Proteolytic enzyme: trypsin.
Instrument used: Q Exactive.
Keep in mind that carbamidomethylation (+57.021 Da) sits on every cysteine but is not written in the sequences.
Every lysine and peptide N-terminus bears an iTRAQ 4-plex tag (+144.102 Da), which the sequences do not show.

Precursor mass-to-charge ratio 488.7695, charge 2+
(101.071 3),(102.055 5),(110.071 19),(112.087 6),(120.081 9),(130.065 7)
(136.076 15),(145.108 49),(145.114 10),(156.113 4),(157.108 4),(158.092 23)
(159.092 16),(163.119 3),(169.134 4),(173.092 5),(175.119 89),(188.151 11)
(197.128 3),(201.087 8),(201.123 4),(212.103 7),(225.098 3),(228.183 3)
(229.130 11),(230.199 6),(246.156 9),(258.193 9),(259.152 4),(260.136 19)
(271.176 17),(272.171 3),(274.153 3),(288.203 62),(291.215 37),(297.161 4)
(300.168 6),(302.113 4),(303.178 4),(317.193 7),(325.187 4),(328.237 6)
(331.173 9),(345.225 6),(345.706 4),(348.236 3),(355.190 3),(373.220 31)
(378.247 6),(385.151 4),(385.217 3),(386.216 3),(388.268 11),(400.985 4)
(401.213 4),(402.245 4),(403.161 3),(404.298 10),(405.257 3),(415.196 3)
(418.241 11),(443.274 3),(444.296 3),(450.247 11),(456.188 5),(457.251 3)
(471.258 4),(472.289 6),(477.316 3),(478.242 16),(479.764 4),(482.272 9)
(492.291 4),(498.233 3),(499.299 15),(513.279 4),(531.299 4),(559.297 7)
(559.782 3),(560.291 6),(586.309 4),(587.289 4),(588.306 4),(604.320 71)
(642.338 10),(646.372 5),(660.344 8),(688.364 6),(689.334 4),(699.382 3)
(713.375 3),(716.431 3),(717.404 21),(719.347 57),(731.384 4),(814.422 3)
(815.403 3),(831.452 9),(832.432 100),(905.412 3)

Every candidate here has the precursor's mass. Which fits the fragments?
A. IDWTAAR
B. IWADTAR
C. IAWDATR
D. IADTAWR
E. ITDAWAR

A. Matched b and y ions per candidate: 11 for A, 5 for B, 3 for C, 3 for D and 5 for E.

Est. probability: 99%
Fragment matches:
- y1, 175.119
- y2, 246.156
- y3, 317.193
- y4, 418.241
- y5, 604.320
- y6, 719.347
- b1, 258.193
- b2, 373.220
- b3, 559.297
- b4, 660.344
- b5, 731.384
- y1-H2O, 157.108
- y1-NH3, 158.092
- y2-NH3, 229.130
- y3-NH3, 300.168
- y4-NH3, 401.213
- y5-H2O, 586.309
- y5-NH3, 587.289
- b4-H2O, 642.338
- b5-H2O, 713.375
- a1, 230.199
- a2, 345.225
- a3, 531.299
- precursor-H2O++, 479.764
- internal DWT-H2O, 385.151
- internal DWT, 403.161
- imm. R-NH3, 112.087
- imm. W, 159.092
- cleaved tag, 145.108